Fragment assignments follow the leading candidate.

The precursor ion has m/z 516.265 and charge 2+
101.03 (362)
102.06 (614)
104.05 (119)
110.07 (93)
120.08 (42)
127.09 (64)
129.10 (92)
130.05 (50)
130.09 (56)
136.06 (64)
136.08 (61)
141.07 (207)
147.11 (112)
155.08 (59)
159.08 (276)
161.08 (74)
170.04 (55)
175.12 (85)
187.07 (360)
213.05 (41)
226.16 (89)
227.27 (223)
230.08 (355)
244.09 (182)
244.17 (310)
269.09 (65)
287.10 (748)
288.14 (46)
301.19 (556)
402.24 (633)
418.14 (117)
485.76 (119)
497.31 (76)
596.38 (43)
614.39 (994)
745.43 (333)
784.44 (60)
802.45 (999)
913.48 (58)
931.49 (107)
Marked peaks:
147.11  y1 +K
244.17  y2 +P
301.19  y3 +G
402.24  y4 +T
614.39  y6 +VL
745.43  y7 +M
802.45  y8 +G
931.49  y9 +E
101.03  b1 +[+43.0058]-G
230.08  b2 +E
287.10  b3 +G
418.14  b4 +M
129.10  y1-18
130.09  y1-17
226.16  y2-18
497.31  y5-18
596.38  y6-18
784.44  y8-18
913.48  y9-18
269.09  b3-18
127.09  int. GP-28
141.07  int. TG-18
155.08  int. GP
159.08  int. TG
187.07  int. EG
288.14  int. GMV
102.06  Imm-E
104.05  Imm-M
Best match: [+43.0058]-GEGMVLTGPK (prob. 0.85) / other (prob. 0.15)
Theoretical neutral mass: 1030.5117 Da
Intensity explained: 88%
Backbone bonds with an ion: 8 of 9
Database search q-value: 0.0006
Measured neutral mass: 1030.515 Da
Residues whose order the peaks leave open: V5-L6

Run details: Enzyme: trypsin. Fragmented by HCD.